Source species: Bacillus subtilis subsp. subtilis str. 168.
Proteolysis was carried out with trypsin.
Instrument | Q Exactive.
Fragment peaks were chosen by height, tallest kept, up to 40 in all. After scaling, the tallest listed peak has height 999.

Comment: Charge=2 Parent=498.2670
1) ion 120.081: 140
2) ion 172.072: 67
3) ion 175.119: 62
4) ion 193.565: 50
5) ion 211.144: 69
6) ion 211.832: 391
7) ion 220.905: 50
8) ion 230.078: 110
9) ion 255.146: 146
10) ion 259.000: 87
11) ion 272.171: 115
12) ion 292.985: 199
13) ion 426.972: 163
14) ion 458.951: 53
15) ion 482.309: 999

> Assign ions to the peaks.
175.119 is y(1), 272.171 is y(2), 482.309 is y(4), 172.072 is b(2), 255.146 is y(2)-NH3, 211.144 is int. IP, 230.078 is int. ND

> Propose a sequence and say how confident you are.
{"GNDNIPLPR": "99%"}

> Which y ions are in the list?
y1, y2 and y4.

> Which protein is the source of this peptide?
tRNA N6-adenosine threonylcarbamoyltransferase (tsaD, O05518), residues 195 to 203.

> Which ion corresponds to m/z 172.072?
The signal at m/z 172.072 corresponds to b(2), namely the first 2 residues (GN), charge 1+.